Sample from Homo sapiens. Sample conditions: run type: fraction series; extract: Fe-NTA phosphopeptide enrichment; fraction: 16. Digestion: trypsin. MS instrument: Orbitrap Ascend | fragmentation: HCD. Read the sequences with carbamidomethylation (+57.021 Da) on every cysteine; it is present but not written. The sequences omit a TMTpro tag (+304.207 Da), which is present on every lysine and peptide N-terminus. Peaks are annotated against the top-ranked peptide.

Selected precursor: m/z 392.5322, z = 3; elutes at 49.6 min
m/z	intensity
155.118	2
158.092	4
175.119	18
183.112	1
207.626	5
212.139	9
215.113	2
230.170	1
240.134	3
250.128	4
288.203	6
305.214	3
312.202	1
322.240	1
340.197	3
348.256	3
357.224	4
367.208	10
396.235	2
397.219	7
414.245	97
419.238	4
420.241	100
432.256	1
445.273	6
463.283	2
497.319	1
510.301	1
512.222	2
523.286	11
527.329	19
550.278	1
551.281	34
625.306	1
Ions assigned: 175.119: y1, 288.203: y2, 512.222: y4, 625.306: y5, 420.241: b1, 551.281: b2, 158.092: y1-NH3, 357.224: y3-H3PO4, 414.245: y4-H3PO4, 207.626: y4-H3PO4++, 527.329: y5-H3PO4, 523.286: a2, 305.214: cleaved tag
Leading candidate: DMLGS[Phospho]LR
Probability: 0.99
Mods: phosphorylation on S5 | Theoretical neutral mass: 1174.5742 Da | Mass error: +0.5 ppm | Explained intensity: 82% | Protein: Cdc42 effector protein 4 (CDC42EP4, Q9H3Q1) | Residues: 101-107 | Precursor neutral mass: 1174.575 Da